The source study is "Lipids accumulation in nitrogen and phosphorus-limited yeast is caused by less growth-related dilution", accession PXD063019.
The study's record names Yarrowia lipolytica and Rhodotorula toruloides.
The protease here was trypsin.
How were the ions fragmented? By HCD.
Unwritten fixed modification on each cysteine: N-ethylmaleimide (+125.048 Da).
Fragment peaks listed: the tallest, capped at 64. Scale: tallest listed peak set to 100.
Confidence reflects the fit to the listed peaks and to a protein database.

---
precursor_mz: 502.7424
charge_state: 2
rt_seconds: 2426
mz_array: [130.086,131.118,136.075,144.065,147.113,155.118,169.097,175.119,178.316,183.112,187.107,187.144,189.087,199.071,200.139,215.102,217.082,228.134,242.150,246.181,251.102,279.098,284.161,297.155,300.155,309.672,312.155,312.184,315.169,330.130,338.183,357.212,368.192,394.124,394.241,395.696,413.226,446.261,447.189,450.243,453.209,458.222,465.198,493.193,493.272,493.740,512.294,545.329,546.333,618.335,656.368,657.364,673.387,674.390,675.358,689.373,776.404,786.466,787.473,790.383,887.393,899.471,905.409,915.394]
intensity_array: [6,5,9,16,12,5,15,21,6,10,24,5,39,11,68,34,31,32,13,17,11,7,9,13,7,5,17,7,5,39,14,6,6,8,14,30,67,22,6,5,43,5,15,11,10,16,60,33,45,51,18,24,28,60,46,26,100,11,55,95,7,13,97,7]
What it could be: {"VDDYVTHR": "99%"}
Theoretical neutral mass: 1003.4723 Da; Bond coverage: 6 of 7; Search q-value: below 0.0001; Precursor neutral mass: 1003.470 Da; Termini: one end was not made by the enzyme; Residues whose order the peaks leave open: T6-H7
Labelled peaks: imm. Y 136.075, y1 175.119, a2 187.107, b2 215.102, b3 330.130, y5++ 338.183, int. DDY 394.124, y6++ 395.696, y3 413.226, y7++ 453.209, a4 465.198, b4 493.193, precursor-H2O++ 493.740, y4 512.294, y5 675.358, y6 790.383, y7-H2O 887.393, y7 905.409